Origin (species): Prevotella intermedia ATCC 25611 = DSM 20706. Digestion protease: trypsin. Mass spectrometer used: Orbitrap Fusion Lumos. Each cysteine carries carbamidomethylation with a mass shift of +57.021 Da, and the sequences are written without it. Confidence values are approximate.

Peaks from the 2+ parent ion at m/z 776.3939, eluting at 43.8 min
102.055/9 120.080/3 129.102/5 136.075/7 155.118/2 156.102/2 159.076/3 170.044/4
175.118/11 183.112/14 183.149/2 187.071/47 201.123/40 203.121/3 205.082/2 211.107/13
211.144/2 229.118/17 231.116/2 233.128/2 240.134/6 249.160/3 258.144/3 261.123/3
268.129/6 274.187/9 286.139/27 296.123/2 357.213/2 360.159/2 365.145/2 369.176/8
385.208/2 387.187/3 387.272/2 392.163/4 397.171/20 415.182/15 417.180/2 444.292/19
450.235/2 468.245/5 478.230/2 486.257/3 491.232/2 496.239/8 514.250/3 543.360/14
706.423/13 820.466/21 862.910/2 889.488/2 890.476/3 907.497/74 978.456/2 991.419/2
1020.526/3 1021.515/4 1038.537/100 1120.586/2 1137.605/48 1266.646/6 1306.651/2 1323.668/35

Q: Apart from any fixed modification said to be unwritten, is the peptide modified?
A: None to report.

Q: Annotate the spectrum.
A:
175.118  y1+
274.187  y2+
387.272  y3+
444.292  y4+
543.360  y5+
706.423  y6+
820.466  y7+
907.497  y8+
1038.537  y9+
1137.605  y10+
1266.646  y11+
1323.668  y12+
229.118  b2+
286.139  b3+
415.182  b4+
514.250  b5+
889.488  y8-H2O+
890.476  y8-NH3+
1020.526  y9-H2O+
1021.515  y9-NH3+
1120.586  y10-NH3+
1306.651  y12-NH3+
211.107  b2-H2O+
268.129  b3-H2O+
397.171  b4-H2O+
496.239  b5-H2O+
991.419  b9-H2O+
102.055  a1+
201.123  a2+
258.144  a3+
387.187  a4+
486.257  a5+
159.076  GE-CO internal
187.071  GE internal
203.121  VM-CO internal
231.116  VM internal
360.159  EVM internal
365.145  SNY internal
385.208  VGEV internal
417.180  GEVM internal
136.075  immonium Y

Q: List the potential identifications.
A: EVGEVMSNYVGIVR
Estimated confidence: confident, 99%
Competing matches: n/a

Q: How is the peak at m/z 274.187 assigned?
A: m/z 274.187 is assigned as y2+, that is, the last 2 residues (VR), charge 1+.

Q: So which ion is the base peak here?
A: The ion y9+ gives the peak at m/z 1038.537; it corresponds to the last 9 residues (MSNYVGIVR), charge 1+.

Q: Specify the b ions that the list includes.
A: b2, b3, b4 and b5.

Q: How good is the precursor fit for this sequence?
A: The mass error is -2.0 ppm, as the calculated m/z is 776.3954.